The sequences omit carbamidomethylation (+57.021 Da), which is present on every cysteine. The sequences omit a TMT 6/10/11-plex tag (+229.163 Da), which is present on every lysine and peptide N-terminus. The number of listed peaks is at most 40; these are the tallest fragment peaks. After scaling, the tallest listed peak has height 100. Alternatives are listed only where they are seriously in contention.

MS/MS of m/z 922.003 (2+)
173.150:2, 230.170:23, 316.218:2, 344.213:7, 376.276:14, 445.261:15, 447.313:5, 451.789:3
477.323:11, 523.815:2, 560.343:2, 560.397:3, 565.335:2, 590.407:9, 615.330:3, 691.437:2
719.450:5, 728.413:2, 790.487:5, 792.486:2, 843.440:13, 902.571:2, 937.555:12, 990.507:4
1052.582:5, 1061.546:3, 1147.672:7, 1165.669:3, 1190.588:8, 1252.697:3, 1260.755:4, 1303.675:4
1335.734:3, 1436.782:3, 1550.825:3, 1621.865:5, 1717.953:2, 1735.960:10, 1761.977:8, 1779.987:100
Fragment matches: 376.276 y1 | 477.323 y2 | 445.261 b3 | 230.170 intact tag
Candidate: TGGNADFYITPTK
ID confidence: fairly high
Mods: only the fixed ones; Formula: C78[13C]8H133N17[15N]2O25; Share of listed intensity explained: 20%; Bond coverage: 3 of 12; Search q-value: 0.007; Measured neutral mass: 1841.991 Da; Order not fixed by the main ion series: T1-G3, N4-P11

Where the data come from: The sample comes from Staphylococcus aureus. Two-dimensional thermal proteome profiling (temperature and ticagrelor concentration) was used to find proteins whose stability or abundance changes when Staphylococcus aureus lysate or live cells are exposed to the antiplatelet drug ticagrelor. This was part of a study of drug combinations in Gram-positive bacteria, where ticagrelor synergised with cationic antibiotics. Sample details: tmt mix: ticagrelor doses and temperatures (2D thermal proteome profiling). The digest was prepared with trypsin. Measured on Q Exactive.